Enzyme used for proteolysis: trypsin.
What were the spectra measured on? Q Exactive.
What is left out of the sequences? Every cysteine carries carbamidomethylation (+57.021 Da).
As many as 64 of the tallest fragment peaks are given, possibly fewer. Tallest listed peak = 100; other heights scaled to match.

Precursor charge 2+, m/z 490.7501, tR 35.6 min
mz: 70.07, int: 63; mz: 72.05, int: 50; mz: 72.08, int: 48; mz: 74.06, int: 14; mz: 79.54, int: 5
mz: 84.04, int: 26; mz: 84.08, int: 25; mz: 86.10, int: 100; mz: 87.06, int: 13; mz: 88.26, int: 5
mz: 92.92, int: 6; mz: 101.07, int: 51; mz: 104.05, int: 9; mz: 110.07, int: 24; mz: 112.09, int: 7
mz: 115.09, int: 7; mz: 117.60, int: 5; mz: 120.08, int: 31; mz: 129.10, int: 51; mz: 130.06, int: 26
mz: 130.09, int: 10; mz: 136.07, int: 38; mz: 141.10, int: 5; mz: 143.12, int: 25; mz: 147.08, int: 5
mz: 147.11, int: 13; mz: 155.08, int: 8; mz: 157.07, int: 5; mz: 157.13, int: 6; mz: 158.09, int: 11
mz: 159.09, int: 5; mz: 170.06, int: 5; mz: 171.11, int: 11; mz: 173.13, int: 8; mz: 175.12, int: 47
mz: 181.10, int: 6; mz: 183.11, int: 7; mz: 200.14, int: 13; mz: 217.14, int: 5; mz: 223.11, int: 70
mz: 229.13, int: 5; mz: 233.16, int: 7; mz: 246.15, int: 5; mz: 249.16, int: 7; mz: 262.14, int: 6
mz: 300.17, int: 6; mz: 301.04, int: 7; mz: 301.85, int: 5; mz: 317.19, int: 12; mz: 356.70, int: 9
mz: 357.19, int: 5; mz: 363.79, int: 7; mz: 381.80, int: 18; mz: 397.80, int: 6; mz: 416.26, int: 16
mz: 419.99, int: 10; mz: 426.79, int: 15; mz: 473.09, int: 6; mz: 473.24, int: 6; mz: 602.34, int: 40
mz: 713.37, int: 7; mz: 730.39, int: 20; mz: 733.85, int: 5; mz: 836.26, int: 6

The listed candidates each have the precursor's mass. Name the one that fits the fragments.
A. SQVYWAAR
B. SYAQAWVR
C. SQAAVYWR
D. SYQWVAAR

Candidate D. In terms of matched b and y ions, the counts are 3 for A, 2 for B, 1 for C and 6 for D.

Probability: 99%
Assigned peaks: [(175.12, "y1"), (246.15, "y2"), (317.19, "y3"), (416.26, "y4"), (602.34, "y5"), (730.39, "y6"), (158.09, "y1-NH3"), (229.13, "y2-NH3"), (300.17, "y3-NH3"), (713.37, "y6-NH3"), (357.19, "y6-NH3++"), (223.11, "a2"), (72.08, "V immonium"), (84.04, "Q-NH3 immonium"), (101.07, "Q immonium"), (112.09, "R-NH3 immonium"), (136.07, "Y immonium"), (159.09, "W immonium")]